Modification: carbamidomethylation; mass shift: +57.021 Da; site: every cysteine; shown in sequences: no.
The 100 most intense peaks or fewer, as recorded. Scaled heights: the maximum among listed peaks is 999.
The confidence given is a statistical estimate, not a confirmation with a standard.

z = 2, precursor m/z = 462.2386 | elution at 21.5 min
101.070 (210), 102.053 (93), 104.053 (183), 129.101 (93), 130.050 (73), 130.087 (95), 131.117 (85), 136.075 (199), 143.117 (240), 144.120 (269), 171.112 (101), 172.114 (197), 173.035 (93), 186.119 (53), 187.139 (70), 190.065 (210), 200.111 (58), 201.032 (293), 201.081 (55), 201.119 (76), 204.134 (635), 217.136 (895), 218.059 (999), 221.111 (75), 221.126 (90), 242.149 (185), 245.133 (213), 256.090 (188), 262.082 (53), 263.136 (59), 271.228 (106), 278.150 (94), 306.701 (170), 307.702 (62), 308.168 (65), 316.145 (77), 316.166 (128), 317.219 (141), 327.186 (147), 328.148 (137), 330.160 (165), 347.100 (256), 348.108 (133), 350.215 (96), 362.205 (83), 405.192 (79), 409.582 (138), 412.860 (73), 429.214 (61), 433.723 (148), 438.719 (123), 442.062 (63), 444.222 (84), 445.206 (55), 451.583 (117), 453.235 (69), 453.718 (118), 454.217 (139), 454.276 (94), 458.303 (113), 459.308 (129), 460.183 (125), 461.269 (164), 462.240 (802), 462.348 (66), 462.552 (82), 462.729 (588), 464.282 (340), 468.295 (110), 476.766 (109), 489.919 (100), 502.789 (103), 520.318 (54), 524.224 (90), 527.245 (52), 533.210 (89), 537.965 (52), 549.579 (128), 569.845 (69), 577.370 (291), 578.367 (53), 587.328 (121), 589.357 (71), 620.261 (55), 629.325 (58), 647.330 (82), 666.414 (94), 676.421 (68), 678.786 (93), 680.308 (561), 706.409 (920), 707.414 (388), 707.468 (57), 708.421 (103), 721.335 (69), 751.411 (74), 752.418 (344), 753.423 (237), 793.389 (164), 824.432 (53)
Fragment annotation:
imm(E): 102.053
y1-H2O: 129.101
y1-NH3: 130.087
a2: 190.065
y2: 204.134
b2: 218.059
y3: 317.219
b3: 347.100
y7^2: 433.723
precursor-H2O^2: 453.235
precursor-NH3^2: 453.718
b4: 460.183
y4: 464.282
y5: 577.370
y6: 706.409
y6 isotope: 707.414
y6 2nd isotope: 708.421
Best match: GCEIFIGK (0.99)
Calculated monoisotopic mass: 922.4582 Da
Error: +4.8 ppm
Cleavages seen: 6 of 7
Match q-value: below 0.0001
Protein match: APOBEC1 complementation factor (A1CF, Q9NQ94)
Precursor neutral mass: 922.463 Da

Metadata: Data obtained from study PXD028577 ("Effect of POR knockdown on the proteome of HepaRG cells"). Species: Homo sapiens. Proteomic effects of CRISPR/Cas9-mediated POR knockdown in the human hepatic cell line HepaRG were studied. Two independent POR knockdown lines were compared with a vector control line using label-free LC-MS/MS, with three biological replicates each. Sample conditions: strain: HepaRG; material: differentiated HepaRG cells; genotype: vector control. Protein digestion was performed with trypsin. Source instrument: 6550 iFunnel Q-TOF LC/MS.